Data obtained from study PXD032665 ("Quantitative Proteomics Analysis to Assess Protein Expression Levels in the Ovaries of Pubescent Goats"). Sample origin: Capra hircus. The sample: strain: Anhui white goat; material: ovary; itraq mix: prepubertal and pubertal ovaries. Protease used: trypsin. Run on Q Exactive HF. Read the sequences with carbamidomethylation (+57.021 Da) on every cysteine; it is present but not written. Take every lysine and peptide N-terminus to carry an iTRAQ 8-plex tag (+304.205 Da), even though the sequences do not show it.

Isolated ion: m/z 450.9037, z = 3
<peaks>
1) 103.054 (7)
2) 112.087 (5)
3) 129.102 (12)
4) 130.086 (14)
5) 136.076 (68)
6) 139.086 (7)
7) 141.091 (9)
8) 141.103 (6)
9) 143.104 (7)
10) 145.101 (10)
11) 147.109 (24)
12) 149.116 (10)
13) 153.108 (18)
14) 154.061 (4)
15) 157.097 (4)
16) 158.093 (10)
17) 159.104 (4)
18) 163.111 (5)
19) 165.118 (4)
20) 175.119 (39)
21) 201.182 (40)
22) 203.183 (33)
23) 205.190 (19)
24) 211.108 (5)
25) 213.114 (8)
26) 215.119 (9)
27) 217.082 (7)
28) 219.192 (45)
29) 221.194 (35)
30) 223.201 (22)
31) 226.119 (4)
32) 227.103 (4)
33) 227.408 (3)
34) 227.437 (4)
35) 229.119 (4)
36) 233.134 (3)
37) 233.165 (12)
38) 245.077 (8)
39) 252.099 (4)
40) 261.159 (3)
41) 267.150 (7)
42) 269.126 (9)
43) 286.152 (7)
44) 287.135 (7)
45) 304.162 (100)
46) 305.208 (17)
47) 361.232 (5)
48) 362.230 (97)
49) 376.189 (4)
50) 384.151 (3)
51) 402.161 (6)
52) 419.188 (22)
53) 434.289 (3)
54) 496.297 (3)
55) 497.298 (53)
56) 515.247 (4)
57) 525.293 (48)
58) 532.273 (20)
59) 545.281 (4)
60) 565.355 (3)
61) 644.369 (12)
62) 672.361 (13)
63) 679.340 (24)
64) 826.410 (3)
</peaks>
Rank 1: GYFFLDER
Match confidence: 0.99
Mods: only the fixed ones
Calculated mass: 1349.6923 Da
Explained intensity: 57%
Backbone bonds with an ion: 7 of 7
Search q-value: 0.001
From protein: PDZ and LIM domain protein 4 (PDLIM4, A0A452E8Y9)
Protein positions: 293-300
Neutral mass: 1349.689 Da
Order taken from the database: none
Labelled peaks: y1 (175.12), y2 (304.16), y3 (419.19), y4 (532.27), y5 (679.34), y6 (826.41), b1 (362.23), b2 (525.29), b3 (672.36), y1-17 (158.09), y2-18 (286.15), y2-17 (287.14), y3-17 (402.16), y4-17 (515.25), a2 (497.30), a3 (644.37), int(DE-28) (217.08), int(LD) (229.12), int(FL-28) (233.17), int(DE) (245.08), int(FL) (261.16), int(FLD) (376.19), R-17 immonium (112.09), Y immonium (136.08)